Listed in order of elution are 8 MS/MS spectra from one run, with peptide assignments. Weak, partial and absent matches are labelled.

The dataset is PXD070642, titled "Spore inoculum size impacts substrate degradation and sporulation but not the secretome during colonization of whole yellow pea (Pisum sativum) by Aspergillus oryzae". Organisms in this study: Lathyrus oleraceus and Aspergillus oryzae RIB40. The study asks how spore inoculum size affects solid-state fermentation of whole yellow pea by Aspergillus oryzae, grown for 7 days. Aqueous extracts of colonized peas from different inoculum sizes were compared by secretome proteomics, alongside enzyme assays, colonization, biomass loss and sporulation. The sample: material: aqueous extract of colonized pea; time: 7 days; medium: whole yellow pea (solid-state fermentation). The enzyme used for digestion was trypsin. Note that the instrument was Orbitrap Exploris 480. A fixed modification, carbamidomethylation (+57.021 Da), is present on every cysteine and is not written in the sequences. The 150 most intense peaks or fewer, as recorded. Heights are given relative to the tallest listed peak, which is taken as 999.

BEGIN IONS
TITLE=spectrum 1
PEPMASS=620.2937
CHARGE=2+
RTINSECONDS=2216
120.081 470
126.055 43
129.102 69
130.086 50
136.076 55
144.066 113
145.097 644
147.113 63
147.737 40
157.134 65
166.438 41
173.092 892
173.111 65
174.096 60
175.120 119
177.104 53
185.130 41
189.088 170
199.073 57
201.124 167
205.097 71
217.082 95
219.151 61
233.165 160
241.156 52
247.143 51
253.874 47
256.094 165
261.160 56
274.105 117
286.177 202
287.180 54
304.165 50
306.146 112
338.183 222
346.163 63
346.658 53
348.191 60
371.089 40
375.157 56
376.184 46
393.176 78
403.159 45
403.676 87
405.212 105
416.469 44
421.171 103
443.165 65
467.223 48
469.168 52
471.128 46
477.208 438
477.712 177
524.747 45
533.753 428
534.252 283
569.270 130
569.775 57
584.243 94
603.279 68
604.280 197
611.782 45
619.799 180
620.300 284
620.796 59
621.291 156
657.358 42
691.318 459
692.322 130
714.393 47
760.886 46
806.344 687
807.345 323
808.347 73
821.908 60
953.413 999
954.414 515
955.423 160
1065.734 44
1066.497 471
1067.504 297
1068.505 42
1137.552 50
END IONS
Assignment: TALFDSHEYR via the M+1 peak [very strong]
Monoisotopic mass: 1237.5728 Da; Bonds covered: 9 of 9
Fragment matches: imm F (120.081); imm Y (136.076); a2+ (145.097); internal AL-CO (157.134); b2+ (173.092); b2+ isotope (174.096); y1+ (175.120); internal AL (185.130); internal LF-CO (233.165); internal LF (261.160); b3+ (286.177); b3+ isotope (287.180); y2+ (338.183); y5++ (346.163); y6++ (403.676); y3+ (467.223); internal DSHE (469.168); y7++ (477.208); y7++ isotope (477.712); y8-H2O++ (524.747); y8++ (533.753); y8++ isotope (534.252); y9++ (569.270); y9++ isotope (569.775); y4+ (604.280); precursor++ (619.799); precursor++ isotope (620.300); precursor++ 2nd isotope (620.796); y5+ (691.318); y5+ isotope (692.322); y6+ (806.344); y6+ isotope (807.345); y6+ 2nd isotope (808.347); y7+ (953.413); y7+ isotope (954.414); y7+ 2nd isotope (955.423); y8+ (1066.497); y8+ isotope (1067.504); y8+ 2nd isotope (1068.505)

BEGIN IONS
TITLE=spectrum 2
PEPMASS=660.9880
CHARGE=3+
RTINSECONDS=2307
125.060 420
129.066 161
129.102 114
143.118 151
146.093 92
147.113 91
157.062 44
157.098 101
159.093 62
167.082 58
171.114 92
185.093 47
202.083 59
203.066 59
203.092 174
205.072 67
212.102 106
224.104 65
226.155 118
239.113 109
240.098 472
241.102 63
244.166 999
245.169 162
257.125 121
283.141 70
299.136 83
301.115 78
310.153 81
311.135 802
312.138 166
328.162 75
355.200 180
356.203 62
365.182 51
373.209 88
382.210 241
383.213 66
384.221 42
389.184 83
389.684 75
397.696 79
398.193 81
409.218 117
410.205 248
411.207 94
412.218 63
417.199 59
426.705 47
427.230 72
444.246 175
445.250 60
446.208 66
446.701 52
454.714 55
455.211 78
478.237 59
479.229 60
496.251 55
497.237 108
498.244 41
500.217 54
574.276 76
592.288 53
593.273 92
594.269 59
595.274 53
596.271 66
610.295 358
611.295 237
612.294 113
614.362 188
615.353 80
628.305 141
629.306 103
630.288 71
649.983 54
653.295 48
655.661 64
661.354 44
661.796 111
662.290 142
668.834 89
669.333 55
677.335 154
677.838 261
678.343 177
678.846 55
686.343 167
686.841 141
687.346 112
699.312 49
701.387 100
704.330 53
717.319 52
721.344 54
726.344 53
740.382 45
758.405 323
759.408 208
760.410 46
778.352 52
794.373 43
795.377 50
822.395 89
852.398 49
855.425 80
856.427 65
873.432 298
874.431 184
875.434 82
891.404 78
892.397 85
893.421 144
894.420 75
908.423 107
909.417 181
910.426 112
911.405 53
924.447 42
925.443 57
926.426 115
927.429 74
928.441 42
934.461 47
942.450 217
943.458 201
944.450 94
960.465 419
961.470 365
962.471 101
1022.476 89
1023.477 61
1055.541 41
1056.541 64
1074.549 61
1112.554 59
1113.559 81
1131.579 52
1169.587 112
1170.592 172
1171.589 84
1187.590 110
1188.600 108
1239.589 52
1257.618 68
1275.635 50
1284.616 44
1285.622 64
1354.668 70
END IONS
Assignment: QQAVS[Dehydrated]NPSGGLSDGSGLAEPK [moderate]; or QQAVSNPS[Dehydrated]GGLSDGSGLAEPK [very weak]
Fragment matches under the best match: y1-H2O+ (129.102); internal AV-CO (143.118); y1+ (147.113); internal PS-CO (157.098); internal PS-H2O (167.082); internal AV (171.114); internal PS (185.093); internal SGG (202.083); internal SD (203.066); internal NP (212.102); y2-H2O+ (226.155); b2-H2O+ (239.113); b2-NH3+ (240.098); b2-NH3+ isotope (241.102); y2+ (244.166); y2+ isotope (245.169); b2+ (257.125); internal VS[Dehydrated]N (283.141); internal NPS (299.136); b3-H2O+ (310.153); b3-NH3+ (311.135); b3-NH3+ isotope (312.138); b3+ (328.162); y3-H2O+ (355.200); y3-H2O+ isotope (356.203); y3+ (373.209); b4-H2O+ (409.218); b4-NH3+ (410.205); b4-NH3+ isotope (411.207); internal PSGGL (412.218); b4+ (427.230); y4+ (444.246); y4+ isotope (445.250); b5-H2O+ (478.237); b5-NH3+ (479.229); b5+ (496.251); b6-H2O+ (592.288); b6-NH3+ (593.273); b6+ (610.295); b6+ isotope (611.295); b6+ 2nd isotope (612.294); y15-H2O++ (677.335); y15++ (686.343); y15++ isotope (686.841); y15++ 2nd isotope (687.346); y7+ (701.387); y8+ (758.405); y8+ isotope (759.408); y8+ 2nd isotope (760.410); b8+ (794.373); y9-H2O+ (855.425); y9-H2O+ isotope (856.427); y9+ (873.432); y9+ isotope (874.431); y9+ 2nd isotope (875.434); b10-NH3+ (891.404); b10+ (908.423); y10-H2O+ (942.450); y10-H2O+ isotope (943.458); y10+ (960.465); y10+ isotope (961.470); y10+ 2nd isotope (962.471); y11-H2O+ (1055.541); y12-H2O+ (1112.554); y12-H2O+ isotope (1113.559); y13-H2O+ (1169.587); y13+ (1187.590); y13+ isotope (1188.600)

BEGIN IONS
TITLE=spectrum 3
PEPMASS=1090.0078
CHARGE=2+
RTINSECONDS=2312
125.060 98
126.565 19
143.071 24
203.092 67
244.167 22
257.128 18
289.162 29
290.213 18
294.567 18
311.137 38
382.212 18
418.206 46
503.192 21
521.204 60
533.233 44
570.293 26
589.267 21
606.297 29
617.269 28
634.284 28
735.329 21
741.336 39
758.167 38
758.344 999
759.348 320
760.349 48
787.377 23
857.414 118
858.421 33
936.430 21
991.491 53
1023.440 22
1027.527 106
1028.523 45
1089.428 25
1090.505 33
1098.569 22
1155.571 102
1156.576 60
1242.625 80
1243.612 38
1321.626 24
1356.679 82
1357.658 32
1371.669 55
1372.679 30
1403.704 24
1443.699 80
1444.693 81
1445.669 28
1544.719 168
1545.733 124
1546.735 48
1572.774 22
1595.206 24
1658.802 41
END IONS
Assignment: ASTNM[Oxidation]ITSNSGAGLVPQDENR via the M+1 peak [very strong]
Monoisotopic mass: 2177.0019 Da; Bonds covered: 13 of 20
Fragment matches: y2+ (289.162); y3+ (418.206); b5-H2O+ (503.192); b5+ (521.204); y4+ (533.233); b6-CH4SO+ (570.293); a6+ (606.297); b6-NH3+ (617.269); b6+ (634.284); b7+ (735.329); y6+ (758.344); y6+ isotope (759.348); y6+ 2nd isotope (760.349); y7+ (857.414); y7+ isotope (858.421); b9+ (936.430); b10+ (1023.440); y9+ (1027.527); y9+ isotope (1028.523); y10+ (1098.569); y11+ (1155.571); y11+ isotope (1156.576); y12+ (1242.625); b14+ (1321.626); y13+ (1356.679); y14+ (1443.699); y14+ isotope (1444.693); y15+ (1544.719); y15+ isotope (1545.733); y15+ 2nd isotope (1546.735)

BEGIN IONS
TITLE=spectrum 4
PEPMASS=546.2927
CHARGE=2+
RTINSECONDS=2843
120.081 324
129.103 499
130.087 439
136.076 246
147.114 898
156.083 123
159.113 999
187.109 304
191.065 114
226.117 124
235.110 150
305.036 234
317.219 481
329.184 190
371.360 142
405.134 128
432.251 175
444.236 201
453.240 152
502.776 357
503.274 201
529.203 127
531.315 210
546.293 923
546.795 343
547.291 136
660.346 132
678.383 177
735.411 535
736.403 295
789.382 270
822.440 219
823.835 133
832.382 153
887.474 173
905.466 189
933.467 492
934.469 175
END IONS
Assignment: SVT[Dehydrated]SGFVDGIK [strong]
Monoisotopic mass: 1090.5659 Da; Bonds covered: 10 of 10
Fragment matches: imm F (120.081); y1-H2O+ (129.103); y1-NH3+ (130.087); y1+ (147.114); a2+ (159.113); b2+ (187.109); y3+ (317.219); y4+ (432.251); y9-H2O++ (444.236); y9++ (453.240); y10++ (502.776); y10++ isotope (503.274); y5+ (531.315); precursor++ (546.293); precursor++ isotope (546.795); b7+ (660.346); y6+ (678.383); y7+ (735.411); y8+ (822.440); b9+ (832.382); y9-H2O+ (887.474); y9+ (905.466)

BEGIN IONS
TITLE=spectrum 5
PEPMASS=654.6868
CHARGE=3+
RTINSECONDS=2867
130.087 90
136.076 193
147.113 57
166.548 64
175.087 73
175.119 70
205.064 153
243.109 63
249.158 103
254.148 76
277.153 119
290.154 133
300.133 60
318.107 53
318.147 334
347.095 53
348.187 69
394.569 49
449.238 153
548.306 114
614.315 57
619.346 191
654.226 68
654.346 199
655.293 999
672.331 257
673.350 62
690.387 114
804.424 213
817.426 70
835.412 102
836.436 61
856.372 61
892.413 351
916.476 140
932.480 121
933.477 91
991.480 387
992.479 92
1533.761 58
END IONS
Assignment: LYIQNGQVIQNAAVTSGGK via the M+1 peak [very strong]
Monoisotopic mass: 1960.0378 Da; Bonds covered: 11 of 18
Fragment matches: y1-NH3+ (130.087); imm Y (136.076); y1+ (147.113); internal QN (243.109); a2+ (249.158); b2+ (277.153); internal QNG (300.133); y4+ (348.187); y5+ (449.238); y6+ (548.306); y7+ (619.346); b6-NH3+ (672.331); y8-NH3+ (673.350); y8+ (690.387); y9+ (804.424); b7+ (817.426); b8+ (916.476); y10+ (932.480); y10+ isotope (933.477)

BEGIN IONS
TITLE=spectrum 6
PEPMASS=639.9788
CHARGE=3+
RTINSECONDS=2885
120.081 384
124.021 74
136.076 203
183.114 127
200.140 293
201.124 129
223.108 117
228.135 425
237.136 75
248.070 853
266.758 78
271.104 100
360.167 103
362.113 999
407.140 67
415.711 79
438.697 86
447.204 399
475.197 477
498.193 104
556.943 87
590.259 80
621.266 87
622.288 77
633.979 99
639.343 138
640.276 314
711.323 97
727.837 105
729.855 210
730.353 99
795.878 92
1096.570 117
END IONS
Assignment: LNVHLDEQGTVHDVHFG via the M+1 peak [strong]
Monoisotopic mass: 1915.9177 Da; Bonds covered: 6 of 16
Fragment matches: imm F (120.081); a2+ (200.140); y2+ (223.108); b2+ (228.135); y3+ (360.167); precursor-NH3+++ (633.979); y6+ (711.323); b13++ (729.855); b13++ isotope (730.353); y14++ (795.878)

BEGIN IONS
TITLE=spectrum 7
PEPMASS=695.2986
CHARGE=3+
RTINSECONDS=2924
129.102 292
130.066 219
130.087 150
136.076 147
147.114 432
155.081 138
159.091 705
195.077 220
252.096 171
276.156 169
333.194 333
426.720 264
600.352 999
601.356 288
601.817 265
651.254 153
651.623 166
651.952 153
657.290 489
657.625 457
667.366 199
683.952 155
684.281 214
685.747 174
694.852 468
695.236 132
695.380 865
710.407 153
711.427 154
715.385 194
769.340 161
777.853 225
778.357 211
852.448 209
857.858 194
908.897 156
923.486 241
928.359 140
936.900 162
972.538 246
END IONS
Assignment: NPGTCNGNCWAHDPGLWK [very strong]
Monoisotopic mass: 2082.8789 Da; Bonds covered: 10 of 17
Fragment matches: y1-H2O+ (129.102); y1-NH3+ (130.087); y1+ (147.114); internal PG (155.081); imm W (159.091); b2-NH3+ (195.077); b3-NH3+ (252.096); y2+ (333.194); y7++ (426.720); y5+ (600.352); y5+ isotope (601.356); y17+++ (657.290); y17+++ isotope (657.625); y6+ (715.385); y13-NH3++ (769.340); y13++ (777.853); y13++ isotope (778.357); y7+ (852.448); y14++ (857.858); y8+ (923.486); y16++ (936.900)

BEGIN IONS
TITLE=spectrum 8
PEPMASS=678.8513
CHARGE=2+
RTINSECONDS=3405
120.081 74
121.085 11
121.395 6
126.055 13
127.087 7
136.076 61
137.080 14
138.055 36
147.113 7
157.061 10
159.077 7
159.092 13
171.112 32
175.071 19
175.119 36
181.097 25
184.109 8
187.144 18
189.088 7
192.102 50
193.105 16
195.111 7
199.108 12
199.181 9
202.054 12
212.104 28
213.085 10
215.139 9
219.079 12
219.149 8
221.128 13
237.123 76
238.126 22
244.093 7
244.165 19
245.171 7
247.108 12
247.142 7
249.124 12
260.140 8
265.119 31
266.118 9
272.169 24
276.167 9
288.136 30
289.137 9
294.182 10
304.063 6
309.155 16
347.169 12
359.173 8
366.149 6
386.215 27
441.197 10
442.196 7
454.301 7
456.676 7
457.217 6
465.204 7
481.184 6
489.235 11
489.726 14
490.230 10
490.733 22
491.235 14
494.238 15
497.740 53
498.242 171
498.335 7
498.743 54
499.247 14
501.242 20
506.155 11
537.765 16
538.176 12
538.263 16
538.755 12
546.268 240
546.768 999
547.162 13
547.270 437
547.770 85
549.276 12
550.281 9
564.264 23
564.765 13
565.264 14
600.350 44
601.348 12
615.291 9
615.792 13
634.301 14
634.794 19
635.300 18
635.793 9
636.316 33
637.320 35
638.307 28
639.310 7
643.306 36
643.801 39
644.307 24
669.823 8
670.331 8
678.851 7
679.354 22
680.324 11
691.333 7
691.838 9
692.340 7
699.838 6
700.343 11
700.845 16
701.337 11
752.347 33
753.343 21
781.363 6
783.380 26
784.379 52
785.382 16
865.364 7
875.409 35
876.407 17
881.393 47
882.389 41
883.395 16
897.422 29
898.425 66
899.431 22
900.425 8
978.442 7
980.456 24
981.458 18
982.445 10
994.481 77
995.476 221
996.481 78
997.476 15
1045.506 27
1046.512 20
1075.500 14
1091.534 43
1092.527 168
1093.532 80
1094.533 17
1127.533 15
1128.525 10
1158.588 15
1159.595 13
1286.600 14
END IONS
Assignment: PTLGICDPLNTR [weak]
Fragment matches: a2+ (171.112); y1+ (175.119); b2-H2O+ (181.097); b2+ (199.108); y2+ (276.167); b3-H2O+ (294.182); y5+ (600.350); y5+ isotope (601.348); precursor-NH3++ (670.331); precursor++ (678.851); y7+ (875.409); y7+ isotope (876.407); y9+ (1045.506); y9+ isotope (1046.512); y10+ (1158.588); y10+ isotope (1159.595)